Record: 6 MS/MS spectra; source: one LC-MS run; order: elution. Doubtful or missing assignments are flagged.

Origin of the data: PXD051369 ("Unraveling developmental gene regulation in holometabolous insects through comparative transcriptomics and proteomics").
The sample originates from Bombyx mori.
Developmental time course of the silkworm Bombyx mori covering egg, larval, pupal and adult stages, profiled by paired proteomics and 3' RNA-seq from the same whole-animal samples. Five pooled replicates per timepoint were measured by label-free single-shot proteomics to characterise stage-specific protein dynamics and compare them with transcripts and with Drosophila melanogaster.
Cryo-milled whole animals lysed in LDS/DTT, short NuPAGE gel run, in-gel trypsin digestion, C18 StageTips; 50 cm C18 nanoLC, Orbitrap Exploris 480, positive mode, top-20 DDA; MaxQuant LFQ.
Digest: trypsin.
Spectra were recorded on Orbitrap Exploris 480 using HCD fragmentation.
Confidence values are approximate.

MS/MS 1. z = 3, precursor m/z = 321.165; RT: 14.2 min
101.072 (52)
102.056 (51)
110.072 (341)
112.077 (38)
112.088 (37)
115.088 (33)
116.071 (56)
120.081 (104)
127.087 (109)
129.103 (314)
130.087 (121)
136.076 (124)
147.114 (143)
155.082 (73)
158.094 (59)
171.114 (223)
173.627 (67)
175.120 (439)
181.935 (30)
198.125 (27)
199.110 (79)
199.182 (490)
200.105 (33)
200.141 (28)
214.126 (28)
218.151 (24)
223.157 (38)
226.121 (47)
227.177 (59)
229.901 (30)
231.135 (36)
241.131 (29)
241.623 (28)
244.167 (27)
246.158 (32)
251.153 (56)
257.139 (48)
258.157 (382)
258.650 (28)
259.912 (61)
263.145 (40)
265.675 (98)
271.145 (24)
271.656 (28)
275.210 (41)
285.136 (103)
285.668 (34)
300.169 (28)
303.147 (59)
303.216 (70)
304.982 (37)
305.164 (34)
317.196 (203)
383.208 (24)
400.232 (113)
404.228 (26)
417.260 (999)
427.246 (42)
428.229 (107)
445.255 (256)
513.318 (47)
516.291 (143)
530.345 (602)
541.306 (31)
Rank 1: HFTDDAKK [50%]
Peaks accounted for: [(110.07, "imm. H"), (129.10, "y1-H2O"), (147.11, "y1"), (130.09, "y1-NH3"), (120.08, "imm. F"), (285.14, "b2"), (173.63, "y3 2+"), (257.14, "a2"), (275.21, "y2")]

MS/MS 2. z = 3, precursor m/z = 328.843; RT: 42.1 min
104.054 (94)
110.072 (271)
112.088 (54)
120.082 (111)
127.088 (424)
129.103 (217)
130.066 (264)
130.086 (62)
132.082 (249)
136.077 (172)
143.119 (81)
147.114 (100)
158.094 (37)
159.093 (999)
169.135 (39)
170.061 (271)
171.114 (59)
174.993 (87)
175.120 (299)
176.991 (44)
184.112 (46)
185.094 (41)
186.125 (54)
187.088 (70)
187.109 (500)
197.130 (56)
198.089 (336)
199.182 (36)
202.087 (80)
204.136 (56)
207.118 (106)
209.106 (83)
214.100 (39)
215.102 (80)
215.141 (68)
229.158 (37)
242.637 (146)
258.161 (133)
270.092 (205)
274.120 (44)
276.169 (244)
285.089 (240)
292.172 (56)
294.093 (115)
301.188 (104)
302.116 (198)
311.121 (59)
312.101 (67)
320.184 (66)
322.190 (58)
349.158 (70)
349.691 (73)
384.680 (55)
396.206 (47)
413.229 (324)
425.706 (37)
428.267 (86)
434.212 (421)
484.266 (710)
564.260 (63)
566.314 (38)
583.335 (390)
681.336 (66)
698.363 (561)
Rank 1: VWDVAHTR isolated at M+1 [99%]
Peaks accounted for: [(159.09, "imm. W"), (484.27, "y4"), (698.36, "y6"), (434.21, "y7-NH3 2+"), (583.34, "y5"), (413.23, "y3"), (175.12, "y1"), (110.07, "imm. H"), (276.17, "y2"), (302.12, "int. WD"), (242.64, "y4 2+"), (258.16, "a2"), (207.12, "y3 2+"), (209.11, "int. AH"), (143.12, "int. VA-CO"), (681.34, "y6-NH3"), (171.11, "int. VA"), (292.17, "y5 2+"), (112.09, "imm. R-NH3"), (396.21, "y3-NH3"), (274.12, "int. WD-CO"), (566.31, "y5-NH3"), (158.09, "y1-NH3")]

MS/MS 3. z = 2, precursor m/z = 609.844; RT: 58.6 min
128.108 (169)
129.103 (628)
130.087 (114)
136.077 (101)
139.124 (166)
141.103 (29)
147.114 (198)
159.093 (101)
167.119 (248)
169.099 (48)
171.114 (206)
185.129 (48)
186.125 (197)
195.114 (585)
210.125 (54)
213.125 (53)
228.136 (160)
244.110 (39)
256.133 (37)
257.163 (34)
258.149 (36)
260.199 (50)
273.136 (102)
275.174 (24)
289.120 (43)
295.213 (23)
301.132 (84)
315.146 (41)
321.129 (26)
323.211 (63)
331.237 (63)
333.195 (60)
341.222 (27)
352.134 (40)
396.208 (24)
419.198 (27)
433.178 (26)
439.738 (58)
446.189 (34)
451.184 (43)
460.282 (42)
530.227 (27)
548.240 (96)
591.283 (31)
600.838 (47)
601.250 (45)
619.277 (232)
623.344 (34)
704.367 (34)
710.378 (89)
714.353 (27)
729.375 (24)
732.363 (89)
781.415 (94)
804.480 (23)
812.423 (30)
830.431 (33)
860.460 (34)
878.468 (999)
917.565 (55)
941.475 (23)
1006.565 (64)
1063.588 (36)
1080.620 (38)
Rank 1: [Acetyl]-LGKPASYEAIK [85%]
Peaks accounted for: [(878.47, "y8"), (129.10, "y1-H2O"), (195.11, "b2-H2O"), (619.28, "int. PASYEA"), (147.11, "y1"), (186.13, "int. GK"), (128.11, "a1"), (130.09, "y1-NH3"), (136.08, "imm. Y"), (548.24, "int. PASYE"), (781.42, "y7"), (710.38, "y6"), (1006.57, "y9"), (331.24, "y3"), (323.21, "b3-H2O"), (439.74, "y8 2+"), (213.13, "b2"), (260.20, "y2"), (185.13, "a2"), (169.10, "int. PA"), (600.84, "parent-H2O 2+"), (451.18, "int. ASYE"), (460.28, "y4"), (256.13, "int. PAS"), (1063.59, "y10"), (860.46, "y8-H2O"), (623.34, "y5"), (141.10, "int. PA-CO"), (341.22, "b3"), (419.20, "int. PASY"), (941.48, "b9-H2O")]

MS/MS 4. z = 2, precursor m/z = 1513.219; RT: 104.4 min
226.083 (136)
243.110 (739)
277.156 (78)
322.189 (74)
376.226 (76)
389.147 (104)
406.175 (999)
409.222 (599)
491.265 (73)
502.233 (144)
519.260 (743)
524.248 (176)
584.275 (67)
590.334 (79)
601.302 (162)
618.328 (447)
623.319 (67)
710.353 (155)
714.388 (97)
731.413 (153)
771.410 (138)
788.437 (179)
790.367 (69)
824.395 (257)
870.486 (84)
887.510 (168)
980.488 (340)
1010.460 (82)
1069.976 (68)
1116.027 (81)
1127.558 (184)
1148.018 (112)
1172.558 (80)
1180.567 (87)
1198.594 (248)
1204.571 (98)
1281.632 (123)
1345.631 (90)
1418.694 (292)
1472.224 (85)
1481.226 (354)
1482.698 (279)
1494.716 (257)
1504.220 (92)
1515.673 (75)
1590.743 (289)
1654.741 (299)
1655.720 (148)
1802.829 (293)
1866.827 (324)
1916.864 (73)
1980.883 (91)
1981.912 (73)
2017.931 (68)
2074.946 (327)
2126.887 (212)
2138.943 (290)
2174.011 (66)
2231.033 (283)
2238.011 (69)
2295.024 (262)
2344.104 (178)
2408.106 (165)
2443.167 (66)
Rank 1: NQYLVLGVGTNPN[Deamidated]GDHM[Oxidation]AFGVNSVDSFR [95%]
Peaks accounted for: [(406.18, "b3"), (519.26, "b4"), (243.11, "b2"), (409.22, "y3"), (618.33, "b5"), (1481.23, "parent-CH4SO 2+"), (980.49, "y9"), (2074.95, "y20-CH4SO"), (1866.83, "y17"), (1654.74, "y15"), (1802.83, "y17-CH4SO"), (1418.69, "y13-CH4SO"), (2138.94, "y20"), (1590.74, "y15-CH4SO"), (2231.03, "y22-CH4SO"), (1482.70, "y13"), (2295.02, "y22"), (824.40, "y7"), (1198.59, "y11"), (1127.56, "y10"), (788.44, "b7"), (2344.10, "y23-CH4SO"), (524.25, "y4"), (887.51, "b8"), (2408.11, "y23"), (601.30, "b5-NH3"), (710.35, "y6"), (731.41, "b6"), (502.23, "b4-NH3"), (771.41, "b7-NH3"), (226.08, "b2-NH3"), (1281.63, "y12-CH4SO"), (1148.02, "y22 2+"), (389.15, "b3-NH3"), (1204.57, "y23 2+"), (714.39, "b6-NH3"), (1504.22, "parent-H2O 2+"), (1980.88, "y18"), (1345.63, "y12"), (870.49, "b8-NH3"), (1172.56, "y23-CH4SO 2+"), (590.33, "a5"), (277.16, "int. YL"), (376.23, "int. YLV"), (322.19, "y2"), (1916.86, "y18-CH4SO"), (491.27, "a4"), (2238.01, "y21"), (1069.98, "y20 2+"), (623.32, "y5"), (2174.01, "y21-CH4SO")]

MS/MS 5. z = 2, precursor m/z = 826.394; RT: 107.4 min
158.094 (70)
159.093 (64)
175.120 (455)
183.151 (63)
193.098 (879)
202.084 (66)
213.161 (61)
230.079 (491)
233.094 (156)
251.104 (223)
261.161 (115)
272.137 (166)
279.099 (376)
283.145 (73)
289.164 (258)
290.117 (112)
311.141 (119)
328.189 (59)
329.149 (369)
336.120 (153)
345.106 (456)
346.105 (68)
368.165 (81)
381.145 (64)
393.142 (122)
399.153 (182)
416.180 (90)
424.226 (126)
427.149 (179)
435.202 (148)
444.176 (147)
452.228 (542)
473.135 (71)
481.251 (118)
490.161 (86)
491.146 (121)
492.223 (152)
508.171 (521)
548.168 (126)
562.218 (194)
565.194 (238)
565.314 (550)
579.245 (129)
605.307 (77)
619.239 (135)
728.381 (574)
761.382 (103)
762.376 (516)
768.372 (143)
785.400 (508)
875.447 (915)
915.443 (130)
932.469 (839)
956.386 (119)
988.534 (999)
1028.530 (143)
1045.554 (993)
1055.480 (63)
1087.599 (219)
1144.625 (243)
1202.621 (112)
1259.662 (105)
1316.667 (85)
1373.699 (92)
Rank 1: no peptide assigned

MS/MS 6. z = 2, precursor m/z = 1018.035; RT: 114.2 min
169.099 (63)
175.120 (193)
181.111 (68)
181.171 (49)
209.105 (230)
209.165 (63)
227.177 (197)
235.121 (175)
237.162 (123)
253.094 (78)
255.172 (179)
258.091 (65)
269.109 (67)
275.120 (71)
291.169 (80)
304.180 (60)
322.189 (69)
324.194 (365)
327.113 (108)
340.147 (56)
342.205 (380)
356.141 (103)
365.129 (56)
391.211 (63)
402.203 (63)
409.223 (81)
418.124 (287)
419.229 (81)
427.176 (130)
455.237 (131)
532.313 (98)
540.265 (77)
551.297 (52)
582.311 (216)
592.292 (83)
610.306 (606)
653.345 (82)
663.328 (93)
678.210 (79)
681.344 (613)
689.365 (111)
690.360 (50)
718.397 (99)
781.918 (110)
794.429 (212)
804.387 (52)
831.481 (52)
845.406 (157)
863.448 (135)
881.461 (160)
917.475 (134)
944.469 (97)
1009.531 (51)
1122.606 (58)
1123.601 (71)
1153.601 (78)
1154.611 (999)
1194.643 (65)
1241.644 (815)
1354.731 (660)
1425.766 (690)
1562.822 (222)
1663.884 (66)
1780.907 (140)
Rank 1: [Acetyl]-IVSMHALSPIVYMNYVR [90%]
Peaks accounted for: [(1154.61, "y9"), (1241.64, "y10"), (1425.77, "y12"), (1354.73, "y11"), (681.34, "b6"), (610.31, "b5"), (342.21, "b3"), (324.19, "b3-H2O"), (209.11, "int. HA"), (1562.82, "y13"), (582.31, "a5"), (794.43, "b7"), (227.18, "a2"), (175.12, "y1"), (255.17, "b2"), (881.46, "b8"), (845.41, "y6"), (1780.91, "y15"), (863.45, "b8-H2O"), (455.24, "b4-H2O"), (427.18, "int. SMHA"), (237.16, "b2-H2O"), (781.92, "y13 2+"), (356.14, "int. SMH"), (944.47, "y7"), (663.33, "b6-H2O"), (592.29, "b5-H2O"), (653.35, "a6"), (409.22, "int. HALS"), (322.19, "int. HAL"), (181.11, "int. HA-CO"), (269.11, "int. MH"), (340.15, "int. MHA"), (551.30, "y4"), (1009.53, "parent-NH3 2+")]